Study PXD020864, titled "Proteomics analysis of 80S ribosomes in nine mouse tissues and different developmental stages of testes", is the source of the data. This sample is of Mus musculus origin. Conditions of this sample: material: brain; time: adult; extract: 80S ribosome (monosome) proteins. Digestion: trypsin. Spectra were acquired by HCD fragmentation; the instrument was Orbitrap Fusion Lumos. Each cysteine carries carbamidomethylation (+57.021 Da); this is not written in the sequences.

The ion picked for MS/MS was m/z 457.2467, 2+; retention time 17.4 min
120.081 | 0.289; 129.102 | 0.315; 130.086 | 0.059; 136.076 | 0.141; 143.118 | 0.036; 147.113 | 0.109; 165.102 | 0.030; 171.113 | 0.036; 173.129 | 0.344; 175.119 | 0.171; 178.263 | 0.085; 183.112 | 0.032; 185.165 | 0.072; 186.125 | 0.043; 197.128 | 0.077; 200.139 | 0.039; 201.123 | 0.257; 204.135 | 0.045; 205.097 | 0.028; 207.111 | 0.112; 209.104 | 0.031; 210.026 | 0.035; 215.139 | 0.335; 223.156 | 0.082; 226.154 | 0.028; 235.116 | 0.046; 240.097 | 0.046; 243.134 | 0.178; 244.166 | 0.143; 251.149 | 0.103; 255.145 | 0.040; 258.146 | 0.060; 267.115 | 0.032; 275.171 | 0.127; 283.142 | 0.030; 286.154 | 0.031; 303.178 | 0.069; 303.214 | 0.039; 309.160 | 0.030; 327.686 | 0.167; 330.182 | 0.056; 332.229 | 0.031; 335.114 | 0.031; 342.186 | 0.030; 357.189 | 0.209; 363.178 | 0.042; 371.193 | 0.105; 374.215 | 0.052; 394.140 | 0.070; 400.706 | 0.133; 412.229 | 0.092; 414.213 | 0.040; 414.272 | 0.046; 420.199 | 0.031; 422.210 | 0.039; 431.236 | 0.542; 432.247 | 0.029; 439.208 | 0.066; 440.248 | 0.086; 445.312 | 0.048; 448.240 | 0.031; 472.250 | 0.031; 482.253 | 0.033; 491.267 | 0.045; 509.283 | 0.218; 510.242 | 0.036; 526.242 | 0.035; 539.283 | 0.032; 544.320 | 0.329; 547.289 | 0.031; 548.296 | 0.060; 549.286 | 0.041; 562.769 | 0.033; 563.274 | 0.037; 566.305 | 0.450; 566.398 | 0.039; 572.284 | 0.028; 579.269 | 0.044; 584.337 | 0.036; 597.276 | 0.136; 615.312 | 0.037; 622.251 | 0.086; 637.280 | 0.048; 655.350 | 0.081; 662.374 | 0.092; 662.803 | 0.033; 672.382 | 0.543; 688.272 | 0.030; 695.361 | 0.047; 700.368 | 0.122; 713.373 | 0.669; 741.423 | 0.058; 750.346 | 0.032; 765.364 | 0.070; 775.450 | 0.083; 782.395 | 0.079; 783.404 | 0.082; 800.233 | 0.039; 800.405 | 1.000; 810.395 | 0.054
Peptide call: ISFGPHAGK
Confidence: almost certain
Explained intensity: 45% | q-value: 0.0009 | Specificity: one end was not made by the enzyme
Identified fragments: 120.081 immonium F; 129.102 y1-H2O; 130.086 y1-NH3; 147.113 y1; 173.129 a2; 183.112 b2-H2O; 186.125 y2-H2O; 201.123 b2; 204.135 y2; 205.097 internal FG; 209.104 internal HA; 255.145 y5++; 258.146 y3-NH3; 275.171 y3; 330.182 b3-H2O; 357.189 y7++; 363.178 internal GPHA; 400.706 y8++; 412.229 y4; 439.208 internal FGPH; 448.240 p-H2O++; 509.283 y5; 566.305 y6; 713.373 y7; 782.395 y8-H2O; 800.405 y8